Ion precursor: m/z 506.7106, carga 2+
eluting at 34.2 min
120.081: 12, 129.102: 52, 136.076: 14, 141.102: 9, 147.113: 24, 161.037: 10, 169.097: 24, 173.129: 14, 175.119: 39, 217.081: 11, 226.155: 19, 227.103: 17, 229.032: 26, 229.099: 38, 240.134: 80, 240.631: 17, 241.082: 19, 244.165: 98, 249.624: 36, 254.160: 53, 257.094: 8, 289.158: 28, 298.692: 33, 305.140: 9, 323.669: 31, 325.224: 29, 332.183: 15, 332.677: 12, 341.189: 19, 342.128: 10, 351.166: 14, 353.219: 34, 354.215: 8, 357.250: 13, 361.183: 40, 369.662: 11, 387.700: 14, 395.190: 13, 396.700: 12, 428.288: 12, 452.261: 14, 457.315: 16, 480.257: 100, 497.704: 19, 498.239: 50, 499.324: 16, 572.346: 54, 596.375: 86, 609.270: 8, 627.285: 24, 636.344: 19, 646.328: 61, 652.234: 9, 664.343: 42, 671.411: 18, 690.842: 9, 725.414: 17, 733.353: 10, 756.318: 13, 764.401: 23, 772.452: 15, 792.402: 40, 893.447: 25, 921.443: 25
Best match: C(+39.99)IEEHADR (75%)
Precursor neutral mass: 1011.407 Da
Explained peaks: 175.119 [y1]; 361.183 [y3]; 498.239 [y4]; 249.624 [y4++]; 627.285 [y5]; 756.318 [y6]; 257.094 [b2]; 652.234 [b5]; 609.270 [y5-H2O]; 305.140 [y5-H2O++]; 369.662 [y6-H2O++]; 229.099 [a2]; 497.704 [parent-H2O++]

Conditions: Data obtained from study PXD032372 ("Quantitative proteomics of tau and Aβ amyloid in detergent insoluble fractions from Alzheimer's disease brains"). The sample under study is from Homo sapiens. Sample details: material: frontal cortex; clinical group: Alzheimer's disease. The proteins underwent trypsin digestion. Mass spectrometer Orbitrap Eclipse, fragmentation HCD.